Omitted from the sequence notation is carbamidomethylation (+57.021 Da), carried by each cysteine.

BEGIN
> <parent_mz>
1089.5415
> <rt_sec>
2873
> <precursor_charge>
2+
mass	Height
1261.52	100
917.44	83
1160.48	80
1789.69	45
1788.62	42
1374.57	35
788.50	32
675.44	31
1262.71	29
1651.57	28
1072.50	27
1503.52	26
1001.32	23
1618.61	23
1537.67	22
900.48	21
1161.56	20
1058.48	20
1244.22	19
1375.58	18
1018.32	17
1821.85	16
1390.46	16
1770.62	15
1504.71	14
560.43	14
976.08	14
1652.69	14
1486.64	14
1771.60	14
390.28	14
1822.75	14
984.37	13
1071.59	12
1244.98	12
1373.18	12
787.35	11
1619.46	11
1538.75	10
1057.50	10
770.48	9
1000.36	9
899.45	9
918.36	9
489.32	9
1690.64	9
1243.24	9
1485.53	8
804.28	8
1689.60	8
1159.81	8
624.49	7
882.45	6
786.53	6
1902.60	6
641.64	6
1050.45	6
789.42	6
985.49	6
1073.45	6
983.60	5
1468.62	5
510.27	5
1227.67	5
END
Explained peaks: 390.28 y3 | 489.32 y4 | 510.27 b5-NH3 | 560.43 y5 | 675.44 y6 | 786.53 b7-H2O | 787.35 b7-NH3 | 788.50 y7 | 789.42 y7 M+1 | 804.28 b7 | 899.45 b8-H2O or y8-H2O | 900.48 b8-NH3 or y8-NH3 | 917.44 y8 or b8 | 976.08 y17++ | 1000.36 b9-H2O | 1001.32 b9-NH3 | 1018.32 b9 | 1057.50 b10-H2O | 1058.48 b10-NH3 | 1160.48 y10 | 1161.56 y10 M+1 | 1261.52 y11 | 1262.71 y11 M+1 | 1374.57 y12 | 1375.58 y12 M+1 | 1390.46 b12 | 1485.53 b13-H2O | 1486.64 b13-NH3 | 1503.52 b13 | 1504.71 b13 M+1 | 1537.67 y13 | 1538.75 y13 M+1 | 1618.61 b14 | 1619.46 b14 M+1 | 1651.57 y14 | 1652.69 y14 M+1 | 1689.60 b15 | 1690.64 b15 M+1 | 1788.62 b16 | 1789.69 b16 M+1 | 1821.85 y16 | 1822.75 y16 M+1 | 1902.60 b17
Top hit: NLEGLNYLTGWEIDAVNEK (99%)
Molecular formula: C97H148N24O33
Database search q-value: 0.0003
Precursor neutral mass: 2177.068 Da
Order not fixed by the main ion series: N1-L2, G4-L5, G10-E12, E18-K19

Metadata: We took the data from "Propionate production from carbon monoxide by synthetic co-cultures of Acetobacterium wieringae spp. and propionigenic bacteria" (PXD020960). The study covers Acetobacterium wieringae and Anaerotignum neopropionicum DSM 3847. Experimental condition: strain: Acetobacterium wieringae strain JM + Anaerotignum neopropionicum DSM 3847; material: cell pellet; treatment: carbon monoxide with 20 mM acetate; medium: basal medium with 1 mM formate, 0.1 g/L yeast extract, 20 mM acetate, CO/N2/CO2 (50:30:20) headspace; time: day 4; extract: SDS lysate, in-gel trypsin digest; fraction: gel slice 1. The proteins had been digested by trypsin. Instrument: LTQ Orbitrap; fragmentation: CID. The fragment scans are low resolution (about ±0.5 m/z).